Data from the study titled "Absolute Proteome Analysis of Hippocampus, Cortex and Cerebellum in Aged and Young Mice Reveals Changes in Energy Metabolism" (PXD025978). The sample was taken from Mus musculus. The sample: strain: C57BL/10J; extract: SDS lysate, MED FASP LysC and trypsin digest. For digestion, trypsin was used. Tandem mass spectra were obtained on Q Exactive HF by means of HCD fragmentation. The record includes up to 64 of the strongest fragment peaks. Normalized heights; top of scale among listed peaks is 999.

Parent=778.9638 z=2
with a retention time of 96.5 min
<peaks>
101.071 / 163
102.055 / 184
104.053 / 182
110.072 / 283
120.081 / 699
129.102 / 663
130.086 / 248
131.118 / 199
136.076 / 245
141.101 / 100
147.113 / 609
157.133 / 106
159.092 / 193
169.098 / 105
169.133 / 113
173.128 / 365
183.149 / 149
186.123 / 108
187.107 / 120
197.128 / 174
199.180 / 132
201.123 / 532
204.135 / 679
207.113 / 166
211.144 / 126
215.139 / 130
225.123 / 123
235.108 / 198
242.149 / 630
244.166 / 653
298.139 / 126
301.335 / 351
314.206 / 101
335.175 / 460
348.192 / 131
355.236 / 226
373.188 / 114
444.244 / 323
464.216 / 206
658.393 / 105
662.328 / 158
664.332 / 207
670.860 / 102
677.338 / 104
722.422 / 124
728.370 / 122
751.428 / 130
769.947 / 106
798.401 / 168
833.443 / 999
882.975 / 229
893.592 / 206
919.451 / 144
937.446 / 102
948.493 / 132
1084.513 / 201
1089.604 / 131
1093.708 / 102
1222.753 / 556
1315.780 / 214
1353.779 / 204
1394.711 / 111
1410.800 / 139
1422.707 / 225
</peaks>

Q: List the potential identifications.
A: IQLLGRLVSLEMGK - 99%

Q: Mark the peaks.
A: imm Q at 101.07; imm E at 102.06; imm M at 104.05; y1-H2O at 129.10; y1-NH3 at 130.09; y1 at 147.11; y2-H2O at 186.12; y2-NH3 at 187.11; y2 at 204.14; b2-NH3 at 225.12; b2 at 242.15; y3 at 335.18; b3 at 355.24; y4 at 464.22; y12++ at 658.39; y6 at 664.33; y13++ at 722.42; p-H2O++ at 769.95; b8 at 893.59; y10 at 1089.60; b10 at 1093.71; b11 at 1222.75; y12 at 1315.78; b12 at 1353.78; b13 at 1410.80

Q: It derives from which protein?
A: Alpha-aminoadipic semialdehyde dehydrogenase (Aldh7a1, Q9DBF1), residues 125 to 138.

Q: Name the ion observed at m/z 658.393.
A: It is y12++ at m/z 658.393: the last 12 residues (LLGRLVSLEMGK), charge 2+.

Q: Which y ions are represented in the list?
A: y1, y2, y3, y4, y6, y10, y12 and y13.